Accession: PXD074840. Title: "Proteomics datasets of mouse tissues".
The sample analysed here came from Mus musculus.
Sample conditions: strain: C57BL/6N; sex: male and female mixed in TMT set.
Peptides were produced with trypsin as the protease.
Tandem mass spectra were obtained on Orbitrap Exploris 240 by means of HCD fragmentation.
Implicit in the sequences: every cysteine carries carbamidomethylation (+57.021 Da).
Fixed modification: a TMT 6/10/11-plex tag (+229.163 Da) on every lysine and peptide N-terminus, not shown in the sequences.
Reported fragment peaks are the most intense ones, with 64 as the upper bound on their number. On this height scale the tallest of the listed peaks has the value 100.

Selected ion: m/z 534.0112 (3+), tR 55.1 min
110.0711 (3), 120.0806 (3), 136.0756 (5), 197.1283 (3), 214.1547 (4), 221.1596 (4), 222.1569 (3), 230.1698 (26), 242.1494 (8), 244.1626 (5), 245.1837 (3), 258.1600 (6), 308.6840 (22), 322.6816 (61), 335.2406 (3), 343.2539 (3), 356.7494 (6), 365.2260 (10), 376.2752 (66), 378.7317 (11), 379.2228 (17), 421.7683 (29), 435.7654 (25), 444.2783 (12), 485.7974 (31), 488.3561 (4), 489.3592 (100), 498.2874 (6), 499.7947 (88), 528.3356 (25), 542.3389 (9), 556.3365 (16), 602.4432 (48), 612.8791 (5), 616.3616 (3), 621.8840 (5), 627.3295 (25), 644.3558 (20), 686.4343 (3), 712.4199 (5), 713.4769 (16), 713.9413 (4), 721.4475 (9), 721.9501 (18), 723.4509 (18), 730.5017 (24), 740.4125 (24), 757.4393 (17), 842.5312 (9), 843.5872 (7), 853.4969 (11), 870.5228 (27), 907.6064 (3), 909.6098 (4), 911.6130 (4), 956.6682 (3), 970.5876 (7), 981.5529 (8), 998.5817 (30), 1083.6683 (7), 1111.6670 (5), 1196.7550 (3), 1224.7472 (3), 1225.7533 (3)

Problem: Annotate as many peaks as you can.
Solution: 489.3592 (y2) | 499.7947 (b6 2+) | 376.2752 (y1) | 322.6816 (b3 2+) | 602.4432 (y3) | 998.5817 (b6) | 870.5228 (b5) | 230.1698 (intact tag) | 627.3295 (b3-NH3) | 528.3356 (parent-NH3 3+) | 435.7654 (b5 2+) | 740.4125 (b4-NH3) | 730.5017 (y4) | 644.3558 (b3) | 757.4393 (b4) | 379.2228 (b4 2+) | 556.3365 (b7 2+) | 713.4769 (y4-NH3) | 853.4969 (b5-NH3) | 842.5312 (a5) | 242.1494 (LQ internal) | 981.5529 (b6-NH3) | 1083.6683 (a7) | 843.5872 (y5) | 970.5876 (a6) | 498.2874 (b2-NH3) | 258.1600 (b2 2+) | 1111.6670 (b7) | 612.8791 (b8 2+) | 214.1547 (LQ-CO internal) | 1225.7533 (b8 isotope) | 956.6682 (y6) | 245.1837 (y2 2+) | 1196.7550 (a8) | 1224.7472 (b8) | 616.3616 (a3)

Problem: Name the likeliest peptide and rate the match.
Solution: REEILQILK
Estimated probability: 99%